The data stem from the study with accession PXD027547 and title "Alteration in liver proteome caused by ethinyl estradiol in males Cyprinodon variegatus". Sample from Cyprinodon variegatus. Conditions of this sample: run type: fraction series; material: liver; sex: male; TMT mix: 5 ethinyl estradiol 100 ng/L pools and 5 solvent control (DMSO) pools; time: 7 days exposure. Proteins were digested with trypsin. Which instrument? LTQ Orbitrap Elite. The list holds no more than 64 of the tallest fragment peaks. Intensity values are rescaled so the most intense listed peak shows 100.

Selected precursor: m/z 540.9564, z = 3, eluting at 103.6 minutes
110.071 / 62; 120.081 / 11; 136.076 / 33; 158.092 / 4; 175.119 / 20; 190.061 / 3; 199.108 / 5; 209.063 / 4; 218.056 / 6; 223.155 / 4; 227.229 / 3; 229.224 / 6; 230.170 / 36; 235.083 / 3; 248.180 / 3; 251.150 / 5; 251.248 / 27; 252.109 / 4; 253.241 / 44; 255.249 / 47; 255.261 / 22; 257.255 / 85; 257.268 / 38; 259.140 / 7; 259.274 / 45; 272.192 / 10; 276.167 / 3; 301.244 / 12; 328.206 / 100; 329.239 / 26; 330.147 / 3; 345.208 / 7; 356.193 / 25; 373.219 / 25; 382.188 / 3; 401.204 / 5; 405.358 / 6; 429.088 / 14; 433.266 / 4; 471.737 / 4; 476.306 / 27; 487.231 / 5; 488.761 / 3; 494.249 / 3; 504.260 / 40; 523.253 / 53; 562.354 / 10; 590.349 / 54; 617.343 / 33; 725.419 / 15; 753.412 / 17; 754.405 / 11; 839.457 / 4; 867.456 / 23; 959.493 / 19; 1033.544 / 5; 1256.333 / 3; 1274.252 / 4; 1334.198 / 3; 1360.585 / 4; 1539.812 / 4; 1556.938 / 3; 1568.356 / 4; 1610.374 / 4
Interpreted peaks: y1 +R at 175.119; y2 +T at 276.167; y3 +P at 373.219; y4 +M at 504.260; y5 +L at 617.343; y6 +H at 754.405; b1 +[+229.1629]-V at 329.239; b2 +F at 476.306; b3 +N at 590.349; b4 +Y at 753.412; b5 +N at 867.456; y1-NH3 at 158.092; y2-NH3 at 259.140; y3-NH3 at 356.193; y4-NH3 at 487.231; b6-NH3 2+ at 494.249; a1 at 301.244; a3 at 562.354; a4 at 725.419; a5 at 839.457; internal-PT at 199.108; internal-HL-CO at 223.155; internal-HL at 251.150; internal-NH at 252.109; internal-MPT at 330.147; internal-HLM at 382.188; imm(H) at 110.071; imm(F) at 120.081; imm(Y) at 136.076; whole tag at 230.170
Proposed peptides:
1. [+229.1629]-VFNYNHLMPTR: 99%
Theoretical neutral mass: 1619.8445 Da
Cleavages seen: 10 of 10
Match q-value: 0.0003
Order not fixed by the main ion series: none